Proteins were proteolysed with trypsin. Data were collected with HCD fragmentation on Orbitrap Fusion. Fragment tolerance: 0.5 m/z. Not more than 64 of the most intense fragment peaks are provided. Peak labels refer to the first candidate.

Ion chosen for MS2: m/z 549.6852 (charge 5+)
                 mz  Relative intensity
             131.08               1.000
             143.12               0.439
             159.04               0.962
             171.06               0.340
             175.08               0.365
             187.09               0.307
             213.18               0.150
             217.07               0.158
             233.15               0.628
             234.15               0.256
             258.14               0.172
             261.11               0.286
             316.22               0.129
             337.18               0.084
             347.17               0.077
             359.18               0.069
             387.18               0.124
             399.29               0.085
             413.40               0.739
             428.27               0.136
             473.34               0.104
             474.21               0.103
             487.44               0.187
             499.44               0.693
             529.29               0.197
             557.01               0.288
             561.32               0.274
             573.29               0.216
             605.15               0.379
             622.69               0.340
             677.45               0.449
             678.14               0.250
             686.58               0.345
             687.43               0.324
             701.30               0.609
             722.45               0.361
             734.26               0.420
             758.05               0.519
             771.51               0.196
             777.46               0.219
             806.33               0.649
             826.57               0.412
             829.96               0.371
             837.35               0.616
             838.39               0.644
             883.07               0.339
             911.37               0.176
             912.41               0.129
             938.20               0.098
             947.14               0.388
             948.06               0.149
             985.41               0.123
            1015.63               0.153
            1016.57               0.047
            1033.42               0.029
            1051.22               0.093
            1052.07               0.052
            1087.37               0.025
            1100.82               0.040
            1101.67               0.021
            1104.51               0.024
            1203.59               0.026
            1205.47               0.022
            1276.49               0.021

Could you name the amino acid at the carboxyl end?
R = arginine.

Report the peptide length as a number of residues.
The peptide is 25 residues long.

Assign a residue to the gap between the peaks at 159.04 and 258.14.
The difference is 99.10, which corresponds to valine (V), residue mass 99.07.

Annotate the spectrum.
{"a2": 131.08, "b2": 159.04, "y1": 175.08, "b3": 258.14, "y6^2": 413.40, "y3": 428.27, "y8^2": 499.44, "y9^2": 557.01, "y17^3": 677.45, "y18^3": 701.30, "y12^2": 722.45, "y19^3": 734.26, "y13^2": 758.05, "y20^3": 777.46, "y21^3": 806.33, "y14^2": 826.57, "y22^3": 829.96, "y15^2": 883.07, "y16-H2O^2": 938.20, "y16^2": 947.14, "y17^2": 1015.63, "y18^2": 1051.22, "y19^2": 1100.82}

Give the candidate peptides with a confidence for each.
1. SAVASEVAHQLHAAFLDGDFLHPRR, 99%

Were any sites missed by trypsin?
After R24; 1 in total.

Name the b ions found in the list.
b2 and b3.

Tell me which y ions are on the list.
y1, y3, y6, y8, y9, y12, y13, y14, y15, y16, y17, y18, y19, y20, y21 and y22.